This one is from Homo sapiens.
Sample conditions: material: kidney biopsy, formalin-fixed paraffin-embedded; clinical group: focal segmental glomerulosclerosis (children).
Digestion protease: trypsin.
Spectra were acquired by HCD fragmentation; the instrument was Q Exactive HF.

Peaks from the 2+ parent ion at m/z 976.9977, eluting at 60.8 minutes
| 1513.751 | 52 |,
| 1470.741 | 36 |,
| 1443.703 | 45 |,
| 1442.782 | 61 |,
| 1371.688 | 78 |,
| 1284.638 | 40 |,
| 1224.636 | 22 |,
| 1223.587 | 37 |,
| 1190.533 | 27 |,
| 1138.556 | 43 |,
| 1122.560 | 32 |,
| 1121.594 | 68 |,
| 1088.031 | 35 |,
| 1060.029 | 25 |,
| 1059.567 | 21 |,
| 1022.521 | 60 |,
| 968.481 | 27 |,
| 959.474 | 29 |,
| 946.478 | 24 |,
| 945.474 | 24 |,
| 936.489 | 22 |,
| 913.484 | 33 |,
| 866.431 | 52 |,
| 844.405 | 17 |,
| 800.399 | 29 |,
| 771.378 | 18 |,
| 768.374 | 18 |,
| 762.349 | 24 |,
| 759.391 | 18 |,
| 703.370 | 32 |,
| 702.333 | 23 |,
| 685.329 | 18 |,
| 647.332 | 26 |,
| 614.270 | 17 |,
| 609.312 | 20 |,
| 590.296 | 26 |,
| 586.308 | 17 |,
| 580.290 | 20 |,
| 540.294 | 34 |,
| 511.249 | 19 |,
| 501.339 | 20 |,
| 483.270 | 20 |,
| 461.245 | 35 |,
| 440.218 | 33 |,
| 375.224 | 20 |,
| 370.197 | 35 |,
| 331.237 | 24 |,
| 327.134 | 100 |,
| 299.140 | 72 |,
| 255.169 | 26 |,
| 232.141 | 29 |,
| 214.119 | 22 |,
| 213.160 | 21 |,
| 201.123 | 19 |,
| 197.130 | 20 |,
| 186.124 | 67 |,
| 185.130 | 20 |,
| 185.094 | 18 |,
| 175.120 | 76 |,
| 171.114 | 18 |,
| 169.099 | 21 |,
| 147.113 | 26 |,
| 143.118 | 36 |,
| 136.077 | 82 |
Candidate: YYIAASYVK[Formyl]YLESAGAR (prob. 90%)
Modified residues: formylation on K9; Chemical formula: C91H133N21O27; Precursor mass error: +6.6 ppm; Cleavages seen: 12 of 16; Protein match: Gamma-glutamyl hydrolase (GGH, Q92820); Organism: Homo sapiens
Interpreted peaks: 136.077 -> immonium Y, 175.120 -> y1, 299.140 -> a2, 327.134 -> b2, 440.218 -> b3, 461.245 -> y5, 511.249 -> b4, 590.296 -> y6, 703.370 -> y7, 866.431 -> y8, 968.481 -> prec-NH3^2, 1022.521 -> y9, 1121.594 -> y10, 1284.638 -> y11, 1371.688 -> y12, 1513.751 -> y14